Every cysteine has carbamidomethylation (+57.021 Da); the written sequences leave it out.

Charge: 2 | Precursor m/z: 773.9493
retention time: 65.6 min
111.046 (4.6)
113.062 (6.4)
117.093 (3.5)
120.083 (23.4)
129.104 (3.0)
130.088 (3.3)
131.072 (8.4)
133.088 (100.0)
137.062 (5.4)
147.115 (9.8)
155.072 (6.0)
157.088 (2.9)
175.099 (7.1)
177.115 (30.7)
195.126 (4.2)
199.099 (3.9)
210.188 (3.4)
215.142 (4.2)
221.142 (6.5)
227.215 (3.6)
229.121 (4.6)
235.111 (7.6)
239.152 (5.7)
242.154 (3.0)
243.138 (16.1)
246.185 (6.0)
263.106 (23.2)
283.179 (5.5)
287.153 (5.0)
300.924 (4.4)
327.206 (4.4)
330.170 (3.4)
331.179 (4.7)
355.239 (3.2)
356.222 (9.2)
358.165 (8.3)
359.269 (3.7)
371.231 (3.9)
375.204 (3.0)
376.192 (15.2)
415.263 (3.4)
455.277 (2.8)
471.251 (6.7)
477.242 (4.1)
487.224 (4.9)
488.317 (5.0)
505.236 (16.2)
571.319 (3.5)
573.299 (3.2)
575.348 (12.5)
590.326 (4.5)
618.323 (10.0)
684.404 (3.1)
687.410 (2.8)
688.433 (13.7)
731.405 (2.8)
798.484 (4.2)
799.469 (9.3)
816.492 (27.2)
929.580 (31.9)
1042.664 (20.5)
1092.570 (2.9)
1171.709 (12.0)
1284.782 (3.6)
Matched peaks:
- 147.115: y1 +K
- 246.185: y2 +V
- 359.269: y3 +I
- 488.317: y4 +E
- 575.348: y5 +S
- 688.433: y6 +L
- 816.492: y7 +Q
- 929.580: y8 +I
- 1042.664: y9 +L
- 1171.709: y10 +E
- 263.106: b2 +FD
- 376.192: b3 +L
- 505.236: b4 +E
- 618.323: b5 +L
- 731.405: b6 +I
- 129.104: y1-H2O
- 130.088: y1-NH3
- 798.484: y7-H2O
- 799.469: y7-NH3
- 487.224: b4-H2O
- 235.111: a2
- 477.242: a4
- 590.326: a5
- 215.142: internal LE-CO
- 229.121: internal DL
- 242.154: internal IQ
- 243.138: internal LE
- 330.170: internal LSE
- 355.239: internal LIQ
- 356.222: internal LEL
- 358.165: internal DLE
- 471.251: internal DLEL
- 120.083: imm(F)
Possible identities:
1) FDLELIQLSEIVK	99%
Mods: none; Elemental formula: C72H119N15O22; Calculated monoisotopic mass: 1545.8654 Da; Precursor mass error: +12.0 ppm; Backbone bonds with an ion: 11 of 12; Protein match: Aspartate--tRNA ligase (aspS, A0A7Z8CXB2); Location: 294-306; Stretches of unproven order: F1-D2

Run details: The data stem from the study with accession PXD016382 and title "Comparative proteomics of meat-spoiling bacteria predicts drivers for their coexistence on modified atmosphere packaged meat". Sample conditions: material: bacterial cells; medium: meat simulation medium; time: exponential growth phase. For digestion, trypsin was used. These are HCD spectra acquired on Q Exactive HF-X.